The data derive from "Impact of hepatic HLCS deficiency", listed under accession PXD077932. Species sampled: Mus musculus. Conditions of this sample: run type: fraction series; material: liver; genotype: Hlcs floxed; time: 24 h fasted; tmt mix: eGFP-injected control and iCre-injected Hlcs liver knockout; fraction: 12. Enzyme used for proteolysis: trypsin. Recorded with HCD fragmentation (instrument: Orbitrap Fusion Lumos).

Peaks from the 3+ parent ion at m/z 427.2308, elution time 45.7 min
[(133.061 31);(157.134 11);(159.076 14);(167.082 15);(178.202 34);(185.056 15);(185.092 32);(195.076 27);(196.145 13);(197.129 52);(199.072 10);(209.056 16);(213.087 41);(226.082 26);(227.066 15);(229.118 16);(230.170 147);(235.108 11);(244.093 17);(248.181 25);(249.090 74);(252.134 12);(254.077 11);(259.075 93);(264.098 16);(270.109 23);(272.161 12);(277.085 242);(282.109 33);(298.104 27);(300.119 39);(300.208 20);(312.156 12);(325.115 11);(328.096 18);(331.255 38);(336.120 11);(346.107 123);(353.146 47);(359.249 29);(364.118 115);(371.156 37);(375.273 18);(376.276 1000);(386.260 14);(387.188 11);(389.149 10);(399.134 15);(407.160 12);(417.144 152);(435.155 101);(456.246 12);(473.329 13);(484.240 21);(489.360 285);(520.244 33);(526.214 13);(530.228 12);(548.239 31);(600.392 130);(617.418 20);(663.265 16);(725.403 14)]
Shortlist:
  M(+15.99)ESALDQLK(+229.16) 0.99
Modified residues: oxidation on M1 and a TMT 6/10/11-plex tag on K9; Molecular formula: C51[13C]4H95N12[15N]O19S; Explained intensity: 80%; Bonds covered: 7 of 8; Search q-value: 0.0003; Measured neutral mass: 1278.671 Da; Stretches of unproven order: M1-E2
Identified fragments:
y1+: 376.28
y2+: 489.36
y3+: 617.42
b2+: 277.09
b3+: 364.12
b4+: 435.16
b5+: 548.24
b6+: 663.27
y1-NH3+: 359.25
y3-NH3+: 600.39
b2-CH4SO+: 213.09
b2-H2O+: 259.08
b3-CH4SO+: 300.12
b3-H2O+: 346.11
b4-CH4SO+: 371.16
b4-H2O+: 417.14
b5-CH4SO+: 484.24
b5-H2O+: 530.23
a2+: 249.09
a3+: 336.12
a4+: 407.16
a5+: 520.24
internal SA: 159.08
internal LD: 229.12
internal DQ: 244.09
internal SAL: 272.16
internal SALD: 387.19
intact tag: 230.17